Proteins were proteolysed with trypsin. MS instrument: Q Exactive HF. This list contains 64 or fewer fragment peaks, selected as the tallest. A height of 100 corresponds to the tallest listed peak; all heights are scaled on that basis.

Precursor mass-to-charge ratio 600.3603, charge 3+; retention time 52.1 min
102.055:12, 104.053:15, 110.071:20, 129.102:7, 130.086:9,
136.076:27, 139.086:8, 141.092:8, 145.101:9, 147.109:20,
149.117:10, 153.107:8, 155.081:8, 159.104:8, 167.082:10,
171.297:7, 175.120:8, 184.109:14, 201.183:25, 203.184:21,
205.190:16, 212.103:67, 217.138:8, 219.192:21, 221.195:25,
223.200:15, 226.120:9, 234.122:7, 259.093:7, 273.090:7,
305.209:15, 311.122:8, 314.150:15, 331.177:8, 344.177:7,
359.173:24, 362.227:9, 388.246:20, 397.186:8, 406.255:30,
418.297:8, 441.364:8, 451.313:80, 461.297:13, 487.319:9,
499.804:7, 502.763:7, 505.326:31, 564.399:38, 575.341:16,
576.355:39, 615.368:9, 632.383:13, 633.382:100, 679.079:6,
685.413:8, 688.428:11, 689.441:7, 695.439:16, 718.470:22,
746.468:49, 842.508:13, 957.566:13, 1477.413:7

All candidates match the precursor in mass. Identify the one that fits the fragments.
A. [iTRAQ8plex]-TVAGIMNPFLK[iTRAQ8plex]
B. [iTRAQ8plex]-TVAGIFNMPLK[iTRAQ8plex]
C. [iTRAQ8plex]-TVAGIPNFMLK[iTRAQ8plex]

Option C: [iTRAQ8plex]-TVAGIPNFMLK[iTRAQ8plex]. Matches among the b and y ions: 7 for A, 7 for B and 10 for C.

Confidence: 99%
Assignments:
m/z 104.053: imm(M)
m/z 212.103: int(PN)
m/z 305.209: whole tag
m/z 406.255: b1
m/z 451.313: y1
m/z 487.319: b2-H2O
m/z 505.326: b2
m/z 564.399: y2
m/z 575.341: y7-NH3++
m/z 576.355: b3
m/z 615.368: b4-H2O
m/z 633.382: b4
m/z 695.439: y3
m/z 718.470: a5
m/z 746.468: b5
m/z 842.508: y4
m/z 957.566: b7